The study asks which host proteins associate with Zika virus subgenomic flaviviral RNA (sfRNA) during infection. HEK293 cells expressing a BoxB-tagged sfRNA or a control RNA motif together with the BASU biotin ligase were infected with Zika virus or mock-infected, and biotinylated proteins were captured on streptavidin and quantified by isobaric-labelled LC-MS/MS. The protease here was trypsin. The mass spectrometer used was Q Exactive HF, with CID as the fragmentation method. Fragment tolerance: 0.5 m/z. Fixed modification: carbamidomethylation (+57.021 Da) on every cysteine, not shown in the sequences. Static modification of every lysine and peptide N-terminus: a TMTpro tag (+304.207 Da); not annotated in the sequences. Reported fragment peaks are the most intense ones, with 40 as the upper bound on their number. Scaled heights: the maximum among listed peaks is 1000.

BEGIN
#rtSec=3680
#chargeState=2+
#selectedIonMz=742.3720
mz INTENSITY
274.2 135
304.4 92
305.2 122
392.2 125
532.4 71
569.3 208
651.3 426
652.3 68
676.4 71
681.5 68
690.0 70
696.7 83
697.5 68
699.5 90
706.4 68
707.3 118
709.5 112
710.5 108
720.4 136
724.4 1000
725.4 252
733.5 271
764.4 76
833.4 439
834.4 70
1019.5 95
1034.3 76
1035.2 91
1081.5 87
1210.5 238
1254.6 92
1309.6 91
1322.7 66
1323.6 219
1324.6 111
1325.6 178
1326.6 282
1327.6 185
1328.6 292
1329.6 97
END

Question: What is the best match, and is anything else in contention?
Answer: CADITSEEVR (prob. 99%)

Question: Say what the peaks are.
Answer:
y2	274.2
y4	532.4
b3	651.3
b3 iso1	652.3
y6	720.4
p-H2O 2+	733.5
b4	764.4
y7	833.4
y7 iso1	834.4
y9	1019.5
b7	1081.5
b8	1210.5
b9	1309.6

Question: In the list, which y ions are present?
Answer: y2, y4, y6, y7 and y9.

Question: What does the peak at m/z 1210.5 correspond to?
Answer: The signal at m/z 1210.5 is annotated b8: the first 8 residues (CADITSEE), charge 1+.